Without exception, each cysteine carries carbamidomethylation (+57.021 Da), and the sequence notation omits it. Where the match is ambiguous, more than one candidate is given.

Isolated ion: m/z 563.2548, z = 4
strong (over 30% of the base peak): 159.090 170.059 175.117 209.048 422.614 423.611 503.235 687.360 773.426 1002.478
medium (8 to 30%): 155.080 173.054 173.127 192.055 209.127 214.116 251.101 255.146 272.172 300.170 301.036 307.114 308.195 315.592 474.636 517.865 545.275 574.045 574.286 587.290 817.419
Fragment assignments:
175.117	y1
687.360	y5
1002.478	y8
214.116	b3
Candidate: GGVYDGATDM(+15.99)HKPMSHEFVR, probability 60%
Neutral mass: 2248.990 Da

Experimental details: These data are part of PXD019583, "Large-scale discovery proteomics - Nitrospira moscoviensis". Taxon: Nitrospira moscoviensis. Sample details: run type: fraction series; strain: M-1; genome: NZ_CP011801.1; material: cells; medium: NOB mineral salts medium with nitrite; setting: membrane bioreactor, steady state; extract: soluble protein fraction, high pH reversed-phase fractionated; fraction: high pH fraction 4. Protease used: trypsin. The data come from Q Exactive.